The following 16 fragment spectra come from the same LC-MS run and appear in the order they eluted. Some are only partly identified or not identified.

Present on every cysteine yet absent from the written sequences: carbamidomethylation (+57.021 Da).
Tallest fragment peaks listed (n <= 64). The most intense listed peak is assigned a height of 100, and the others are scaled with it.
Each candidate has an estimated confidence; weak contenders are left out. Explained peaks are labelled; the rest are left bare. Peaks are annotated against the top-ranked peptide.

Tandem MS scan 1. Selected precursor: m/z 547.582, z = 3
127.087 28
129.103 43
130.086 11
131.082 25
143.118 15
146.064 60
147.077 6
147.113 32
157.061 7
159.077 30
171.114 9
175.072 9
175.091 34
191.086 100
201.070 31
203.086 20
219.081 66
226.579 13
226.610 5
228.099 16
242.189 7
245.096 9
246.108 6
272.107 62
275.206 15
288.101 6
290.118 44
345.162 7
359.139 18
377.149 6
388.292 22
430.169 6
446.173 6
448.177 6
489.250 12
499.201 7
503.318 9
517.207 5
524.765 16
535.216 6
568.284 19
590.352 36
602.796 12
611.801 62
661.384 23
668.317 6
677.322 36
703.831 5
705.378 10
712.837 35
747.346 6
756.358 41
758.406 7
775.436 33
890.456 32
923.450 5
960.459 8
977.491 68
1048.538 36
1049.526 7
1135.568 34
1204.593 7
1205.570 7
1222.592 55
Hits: unassigned

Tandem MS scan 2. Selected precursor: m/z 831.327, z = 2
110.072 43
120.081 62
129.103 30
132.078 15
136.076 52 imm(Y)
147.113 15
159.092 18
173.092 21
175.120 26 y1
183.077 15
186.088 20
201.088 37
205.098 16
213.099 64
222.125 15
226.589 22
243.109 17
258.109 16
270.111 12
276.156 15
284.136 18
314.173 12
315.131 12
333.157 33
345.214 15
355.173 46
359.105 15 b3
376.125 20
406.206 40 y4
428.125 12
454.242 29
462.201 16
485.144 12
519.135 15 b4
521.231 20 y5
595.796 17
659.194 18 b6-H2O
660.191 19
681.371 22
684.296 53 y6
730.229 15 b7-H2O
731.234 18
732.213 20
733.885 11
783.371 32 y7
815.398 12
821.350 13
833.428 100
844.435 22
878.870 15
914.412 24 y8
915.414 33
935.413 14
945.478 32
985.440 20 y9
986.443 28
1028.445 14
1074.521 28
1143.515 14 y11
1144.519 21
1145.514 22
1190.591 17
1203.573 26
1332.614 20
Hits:
1. CTN[Ammonia-loss]CGTAMVYDSGSR - 0.75
2. anything else - 0.25

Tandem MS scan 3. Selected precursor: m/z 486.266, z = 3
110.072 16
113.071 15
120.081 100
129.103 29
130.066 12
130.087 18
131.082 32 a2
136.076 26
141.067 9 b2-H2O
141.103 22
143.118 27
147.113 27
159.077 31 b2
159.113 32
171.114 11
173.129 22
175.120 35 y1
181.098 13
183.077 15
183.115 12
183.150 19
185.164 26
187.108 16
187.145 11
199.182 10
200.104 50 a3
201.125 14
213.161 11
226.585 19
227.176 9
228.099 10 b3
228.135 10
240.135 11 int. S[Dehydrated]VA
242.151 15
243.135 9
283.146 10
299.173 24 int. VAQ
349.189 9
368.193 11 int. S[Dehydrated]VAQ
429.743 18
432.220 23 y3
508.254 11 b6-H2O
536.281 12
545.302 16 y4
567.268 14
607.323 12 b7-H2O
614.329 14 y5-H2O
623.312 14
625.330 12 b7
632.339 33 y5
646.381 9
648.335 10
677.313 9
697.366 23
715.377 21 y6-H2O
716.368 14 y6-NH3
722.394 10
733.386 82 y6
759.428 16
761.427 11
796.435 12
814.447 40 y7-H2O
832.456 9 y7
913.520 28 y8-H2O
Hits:
1. ASS[Dehydrated]VAQVVTSLQER - 0.50
2. AS[Dehydrated]SVAQVVTSLQER - 0.10
3. ASSVAQVVTS[Dehydrated]LQER - 0.10
4. ASSVAQVVT[Dehydrated]SLQER - 0.10
5. anything else - 0.20
These differ only in where the modification sits.

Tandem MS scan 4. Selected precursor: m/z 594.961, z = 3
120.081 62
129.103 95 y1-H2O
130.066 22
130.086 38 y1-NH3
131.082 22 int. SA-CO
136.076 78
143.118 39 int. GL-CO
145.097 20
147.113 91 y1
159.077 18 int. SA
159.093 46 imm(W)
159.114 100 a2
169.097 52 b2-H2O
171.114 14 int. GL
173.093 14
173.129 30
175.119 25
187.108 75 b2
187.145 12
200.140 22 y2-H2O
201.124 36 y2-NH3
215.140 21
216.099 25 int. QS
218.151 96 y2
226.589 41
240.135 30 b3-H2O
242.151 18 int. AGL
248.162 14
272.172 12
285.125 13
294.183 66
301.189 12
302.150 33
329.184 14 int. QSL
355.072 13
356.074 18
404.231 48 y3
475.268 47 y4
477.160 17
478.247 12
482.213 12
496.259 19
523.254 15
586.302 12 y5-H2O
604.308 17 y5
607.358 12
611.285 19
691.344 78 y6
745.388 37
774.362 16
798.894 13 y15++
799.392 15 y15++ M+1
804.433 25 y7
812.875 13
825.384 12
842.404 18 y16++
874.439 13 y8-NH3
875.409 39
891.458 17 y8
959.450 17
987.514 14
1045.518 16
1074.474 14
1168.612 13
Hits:
1. VSAGLAENQSLSEAWAK, carrying a sodium ion in place of a proton (+21.982 Da) at an undetermined site - 0.90

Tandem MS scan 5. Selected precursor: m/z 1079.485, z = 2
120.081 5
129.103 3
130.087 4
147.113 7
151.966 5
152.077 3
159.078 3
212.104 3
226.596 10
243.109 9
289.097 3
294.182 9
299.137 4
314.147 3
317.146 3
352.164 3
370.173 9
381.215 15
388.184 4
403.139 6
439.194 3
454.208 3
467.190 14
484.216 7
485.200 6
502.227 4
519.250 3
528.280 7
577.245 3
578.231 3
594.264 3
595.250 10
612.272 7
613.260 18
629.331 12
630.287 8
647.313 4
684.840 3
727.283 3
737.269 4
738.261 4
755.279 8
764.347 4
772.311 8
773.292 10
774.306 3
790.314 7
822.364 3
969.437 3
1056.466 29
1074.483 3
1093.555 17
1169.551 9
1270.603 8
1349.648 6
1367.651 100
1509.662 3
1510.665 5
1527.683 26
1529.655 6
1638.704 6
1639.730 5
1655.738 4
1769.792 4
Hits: none found

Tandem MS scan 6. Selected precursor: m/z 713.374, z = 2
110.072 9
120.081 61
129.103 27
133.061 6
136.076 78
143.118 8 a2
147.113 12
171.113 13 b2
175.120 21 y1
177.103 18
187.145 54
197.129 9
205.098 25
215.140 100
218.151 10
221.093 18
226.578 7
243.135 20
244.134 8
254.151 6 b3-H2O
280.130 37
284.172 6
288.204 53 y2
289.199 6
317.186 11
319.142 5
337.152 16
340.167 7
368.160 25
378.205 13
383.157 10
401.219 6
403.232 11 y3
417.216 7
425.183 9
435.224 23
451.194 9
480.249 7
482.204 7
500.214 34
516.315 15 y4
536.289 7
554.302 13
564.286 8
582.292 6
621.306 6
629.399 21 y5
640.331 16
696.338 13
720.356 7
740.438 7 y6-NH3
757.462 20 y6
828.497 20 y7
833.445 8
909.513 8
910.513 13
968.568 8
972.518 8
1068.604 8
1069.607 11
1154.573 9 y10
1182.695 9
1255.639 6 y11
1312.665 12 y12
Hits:
1. LGTD[Dehydrated]DNAQLLDIR - 0.45
2. LGTDD[Dehydrated]NAQLLDIR - 0.45
3. anything else - 0.10
These differ only in where the modification sits.

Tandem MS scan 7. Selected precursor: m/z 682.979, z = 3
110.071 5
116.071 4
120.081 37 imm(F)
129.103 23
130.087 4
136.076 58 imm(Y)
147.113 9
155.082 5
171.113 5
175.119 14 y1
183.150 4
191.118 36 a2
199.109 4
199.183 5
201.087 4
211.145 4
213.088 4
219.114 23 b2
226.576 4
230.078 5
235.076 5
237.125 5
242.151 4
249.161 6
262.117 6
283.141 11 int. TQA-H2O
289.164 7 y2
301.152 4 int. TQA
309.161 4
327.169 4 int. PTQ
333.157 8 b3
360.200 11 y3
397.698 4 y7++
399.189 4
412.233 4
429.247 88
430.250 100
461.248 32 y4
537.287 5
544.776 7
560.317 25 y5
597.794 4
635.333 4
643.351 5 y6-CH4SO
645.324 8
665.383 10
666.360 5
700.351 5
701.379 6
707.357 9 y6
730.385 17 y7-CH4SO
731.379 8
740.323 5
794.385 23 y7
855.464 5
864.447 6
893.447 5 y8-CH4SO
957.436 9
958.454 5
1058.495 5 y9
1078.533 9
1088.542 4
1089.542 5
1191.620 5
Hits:
1. AFNPTQAEETYSM[Oxidation]VTANR selected as M+1 - 0.45
2. AFNPTQ[Deamidated]AEETYSM[Oxidation]VTANR - 0.40
3. anything else - 0.15

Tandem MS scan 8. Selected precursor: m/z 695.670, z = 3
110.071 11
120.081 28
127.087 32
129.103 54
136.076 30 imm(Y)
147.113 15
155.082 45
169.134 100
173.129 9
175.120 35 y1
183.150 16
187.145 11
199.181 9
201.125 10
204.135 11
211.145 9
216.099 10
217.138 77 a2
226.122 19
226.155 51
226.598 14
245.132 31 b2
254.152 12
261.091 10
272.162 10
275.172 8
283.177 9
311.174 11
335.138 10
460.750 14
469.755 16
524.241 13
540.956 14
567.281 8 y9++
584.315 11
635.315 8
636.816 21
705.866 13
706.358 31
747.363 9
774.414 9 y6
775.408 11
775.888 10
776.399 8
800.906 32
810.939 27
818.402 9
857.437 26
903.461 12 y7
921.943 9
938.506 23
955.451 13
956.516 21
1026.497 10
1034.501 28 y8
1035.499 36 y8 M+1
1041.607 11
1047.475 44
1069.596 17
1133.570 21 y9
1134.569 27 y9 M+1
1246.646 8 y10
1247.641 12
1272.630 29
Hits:
1. LMEYGNMLVMEQ[Deamidated]ENVKR - 0.55
2. LMEYGNMLVMEQEN[Deamidated]VKR - 0.35
3. anything else - 0.10
These differ only in where the modification sits.

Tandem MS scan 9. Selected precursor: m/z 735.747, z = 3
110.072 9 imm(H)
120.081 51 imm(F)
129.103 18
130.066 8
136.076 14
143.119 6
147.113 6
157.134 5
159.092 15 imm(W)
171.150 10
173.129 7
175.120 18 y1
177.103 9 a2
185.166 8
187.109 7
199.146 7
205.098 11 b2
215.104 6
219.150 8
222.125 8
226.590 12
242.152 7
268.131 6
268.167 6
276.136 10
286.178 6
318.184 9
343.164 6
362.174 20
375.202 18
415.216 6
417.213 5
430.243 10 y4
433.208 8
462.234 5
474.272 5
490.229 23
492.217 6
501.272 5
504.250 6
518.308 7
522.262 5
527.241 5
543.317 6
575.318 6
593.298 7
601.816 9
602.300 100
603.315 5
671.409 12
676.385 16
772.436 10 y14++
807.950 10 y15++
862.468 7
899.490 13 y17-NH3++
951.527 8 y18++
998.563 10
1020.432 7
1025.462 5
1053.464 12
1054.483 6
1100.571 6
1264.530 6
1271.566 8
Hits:
1. FGVSSLAWTGHLVHVAIPASR - 0.75
2. anything else - 0.25

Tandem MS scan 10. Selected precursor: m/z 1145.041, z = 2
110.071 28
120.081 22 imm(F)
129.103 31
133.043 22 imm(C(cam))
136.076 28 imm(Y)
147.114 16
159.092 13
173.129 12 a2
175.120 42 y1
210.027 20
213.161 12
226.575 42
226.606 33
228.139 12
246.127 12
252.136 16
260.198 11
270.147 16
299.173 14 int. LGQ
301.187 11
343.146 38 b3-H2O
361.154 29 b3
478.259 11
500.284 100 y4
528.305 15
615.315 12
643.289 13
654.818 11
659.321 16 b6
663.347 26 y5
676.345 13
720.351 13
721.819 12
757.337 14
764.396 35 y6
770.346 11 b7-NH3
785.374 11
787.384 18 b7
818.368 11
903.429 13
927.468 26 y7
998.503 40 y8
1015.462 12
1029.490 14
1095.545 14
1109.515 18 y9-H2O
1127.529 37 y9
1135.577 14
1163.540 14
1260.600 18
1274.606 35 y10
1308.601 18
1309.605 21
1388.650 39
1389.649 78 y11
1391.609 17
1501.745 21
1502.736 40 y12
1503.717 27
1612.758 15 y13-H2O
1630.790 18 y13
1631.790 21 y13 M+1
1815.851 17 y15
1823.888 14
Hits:
1. LSCLGQQIN[Deamidated]FEAYTYPVER - 0.90
2. LSCLGQQ[Deamidated]INFEAYTYPVER - 0.05
These differ only in where the modification sits.

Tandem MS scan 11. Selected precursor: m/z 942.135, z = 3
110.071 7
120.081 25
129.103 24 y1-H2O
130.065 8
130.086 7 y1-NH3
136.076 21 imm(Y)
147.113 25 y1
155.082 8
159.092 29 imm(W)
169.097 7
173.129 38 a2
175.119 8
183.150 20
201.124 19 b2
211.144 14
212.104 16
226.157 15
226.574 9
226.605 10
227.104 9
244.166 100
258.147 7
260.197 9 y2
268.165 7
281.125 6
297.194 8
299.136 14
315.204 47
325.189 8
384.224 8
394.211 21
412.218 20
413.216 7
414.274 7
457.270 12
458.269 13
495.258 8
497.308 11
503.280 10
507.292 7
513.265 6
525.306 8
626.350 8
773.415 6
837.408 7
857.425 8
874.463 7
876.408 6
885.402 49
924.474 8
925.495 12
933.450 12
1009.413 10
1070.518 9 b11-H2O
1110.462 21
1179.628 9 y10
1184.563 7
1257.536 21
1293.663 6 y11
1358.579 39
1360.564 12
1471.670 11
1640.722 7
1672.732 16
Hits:
1. TVSGIIN[Deamidated]GMDVQEWNPSTDKYIDIK - 0.50
2. TVSGIINGMDVQEWNPSTDKYIDIK selected as M+1 - 0.30
3. TVSGIINGMDVQ[Deamidated]EWNPSTDKYIDIK - 0.10
4. anything else - 0.10

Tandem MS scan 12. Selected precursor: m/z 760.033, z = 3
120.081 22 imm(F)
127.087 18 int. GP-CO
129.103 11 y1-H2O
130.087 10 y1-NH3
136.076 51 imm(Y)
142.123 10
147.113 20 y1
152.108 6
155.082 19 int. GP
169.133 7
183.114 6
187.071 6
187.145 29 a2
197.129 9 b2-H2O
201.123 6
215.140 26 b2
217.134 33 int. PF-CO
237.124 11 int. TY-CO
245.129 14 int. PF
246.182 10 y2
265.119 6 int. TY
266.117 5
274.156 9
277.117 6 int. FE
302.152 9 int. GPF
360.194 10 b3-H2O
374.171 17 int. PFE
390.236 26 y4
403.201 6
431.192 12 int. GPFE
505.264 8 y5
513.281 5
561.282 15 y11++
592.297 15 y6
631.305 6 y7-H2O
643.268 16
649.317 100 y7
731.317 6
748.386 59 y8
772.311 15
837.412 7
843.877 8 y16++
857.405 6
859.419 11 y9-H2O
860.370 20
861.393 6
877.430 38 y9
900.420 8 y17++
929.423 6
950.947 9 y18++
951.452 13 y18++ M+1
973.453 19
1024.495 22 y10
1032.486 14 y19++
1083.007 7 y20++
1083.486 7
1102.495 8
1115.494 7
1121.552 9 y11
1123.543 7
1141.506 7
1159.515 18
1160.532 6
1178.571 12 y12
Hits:
1. LTYTLDEIEGPFEVGSDGSVK plus a sodium ion in place of a proton (+21.982 Da), site not determined - 0.90

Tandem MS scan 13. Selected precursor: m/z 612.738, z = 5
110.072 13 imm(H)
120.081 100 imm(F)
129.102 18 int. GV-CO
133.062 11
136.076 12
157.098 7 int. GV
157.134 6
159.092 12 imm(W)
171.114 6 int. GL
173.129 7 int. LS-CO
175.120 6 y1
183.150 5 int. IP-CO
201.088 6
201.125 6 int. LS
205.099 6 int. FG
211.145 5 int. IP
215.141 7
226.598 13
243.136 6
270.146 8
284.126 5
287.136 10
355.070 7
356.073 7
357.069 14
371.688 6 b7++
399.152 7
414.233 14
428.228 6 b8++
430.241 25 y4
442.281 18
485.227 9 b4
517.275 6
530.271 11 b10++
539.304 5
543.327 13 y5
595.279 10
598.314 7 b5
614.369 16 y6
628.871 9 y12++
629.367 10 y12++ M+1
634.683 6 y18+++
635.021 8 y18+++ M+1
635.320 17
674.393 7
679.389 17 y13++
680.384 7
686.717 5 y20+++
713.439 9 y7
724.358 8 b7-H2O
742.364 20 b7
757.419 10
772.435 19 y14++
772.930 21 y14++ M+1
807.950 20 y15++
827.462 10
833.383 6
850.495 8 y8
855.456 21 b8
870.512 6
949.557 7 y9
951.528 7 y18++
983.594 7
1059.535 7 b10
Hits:
1. LN[Ammonia-loss]HHLSGLFGVSSLAWTGHLVHVAIPASR - 0.70
2. anything else - 0.30

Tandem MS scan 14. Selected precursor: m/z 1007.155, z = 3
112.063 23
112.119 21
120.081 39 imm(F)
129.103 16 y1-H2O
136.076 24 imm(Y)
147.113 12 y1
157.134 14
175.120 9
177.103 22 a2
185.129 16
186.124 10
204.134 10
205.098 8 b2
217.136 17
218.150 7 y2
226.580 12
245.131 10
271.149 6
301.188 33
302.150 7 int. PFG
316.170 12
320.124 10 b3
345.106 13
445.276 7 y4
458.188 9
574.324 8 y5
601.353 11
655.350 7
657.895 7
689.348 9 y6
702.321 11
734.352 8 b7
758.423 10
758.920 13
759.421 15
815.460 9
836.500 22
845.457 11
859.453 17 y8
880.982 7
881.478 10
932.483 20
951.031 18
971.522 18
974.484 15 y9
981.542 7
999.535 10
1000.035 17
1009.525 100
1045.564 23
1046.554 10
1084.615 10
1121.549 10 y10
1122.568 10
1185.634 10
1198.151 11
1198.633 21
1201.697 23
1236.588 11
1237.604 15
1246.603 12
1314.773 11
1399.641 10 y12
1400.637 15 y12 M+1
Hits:
1. GFDPFGLGKPAEYLQYDFDGLDQ[Deamidated]NLAK - 0.95
2. GFDPFGLGKPAEYLQYDFDGLDQN[Deamidated]LAK - 0.05
These differ only in where the modification sits.

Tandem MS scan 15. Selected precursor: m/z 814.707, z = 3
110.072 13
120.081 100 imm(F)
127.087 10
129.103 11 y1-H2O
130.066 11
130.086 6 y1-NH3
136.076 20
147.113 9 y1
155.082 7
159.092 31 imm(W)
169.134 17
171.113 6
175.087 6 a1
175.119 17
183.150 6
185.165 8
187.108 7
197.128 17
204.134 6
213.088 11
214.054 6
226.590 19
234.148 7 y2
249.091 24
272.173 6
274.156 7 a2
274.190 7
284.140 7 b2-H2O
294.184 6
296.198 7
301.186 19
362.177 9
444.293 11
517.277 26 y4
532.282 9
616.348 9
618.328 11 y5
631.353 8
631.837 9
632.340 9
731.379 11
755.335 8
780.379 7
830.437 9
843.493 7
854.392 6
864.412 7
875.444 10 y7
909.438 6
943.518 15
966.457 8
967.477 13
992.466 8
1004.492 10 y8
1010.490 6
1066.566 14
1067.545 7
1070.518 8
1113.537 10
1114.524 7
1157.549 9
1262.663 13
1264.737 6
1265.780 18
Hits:
1. W[Oxidation]VDFFNPDSQSVEWATPWSK - 0.35
2. anything else - 0.65

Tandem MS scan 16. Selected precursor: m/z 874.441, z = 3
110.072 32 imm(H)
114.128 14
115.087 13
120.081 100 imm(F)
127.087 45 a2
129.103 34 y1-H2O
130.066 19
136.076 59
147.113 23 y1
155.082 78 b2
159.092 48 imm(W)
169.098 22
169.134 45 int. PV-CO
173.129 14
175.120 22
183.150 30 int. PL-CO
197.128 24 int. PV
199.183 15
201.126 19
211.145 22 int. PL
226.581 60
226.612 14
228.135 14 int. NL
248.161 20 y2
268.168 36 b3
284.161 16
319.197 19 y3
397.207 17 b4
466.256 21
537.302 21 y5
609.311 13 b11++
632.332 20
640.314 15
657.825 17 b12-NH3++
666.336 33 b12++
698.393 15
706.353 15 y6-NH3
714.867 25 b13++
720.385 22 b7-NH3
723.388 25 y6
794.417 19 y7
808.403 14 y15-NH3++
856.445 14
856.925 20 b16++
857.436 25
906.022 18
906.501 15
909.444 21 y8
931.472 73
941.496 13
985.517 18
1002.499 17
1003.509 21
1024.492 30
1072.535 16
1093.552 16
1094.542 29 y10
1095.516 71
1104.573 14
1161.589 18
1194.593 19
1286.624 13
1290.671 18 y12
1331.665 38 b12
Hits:
1. GPLENLLDHLDNPVANN[Deamidated]AWAFATK - 0.90

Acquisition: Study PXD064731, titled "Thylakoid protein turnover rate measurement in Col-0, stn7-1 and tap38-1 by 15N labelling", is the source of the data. Derived from Arabidopsis thaliana. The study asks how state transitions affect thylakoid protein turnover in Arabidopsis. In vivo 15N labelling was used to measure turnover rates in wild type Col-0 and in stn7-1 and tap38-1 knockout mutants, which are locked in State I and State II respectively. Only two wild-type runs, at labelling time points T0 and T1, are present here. Recorded for this sample: strain: Col-0; genotype: wild type; treatment: 15N metabolic labelling. The protease used was trypsin. The measurements used Orbitrap Exploris 240 as the mass spectrometer and HCD for fragmentation.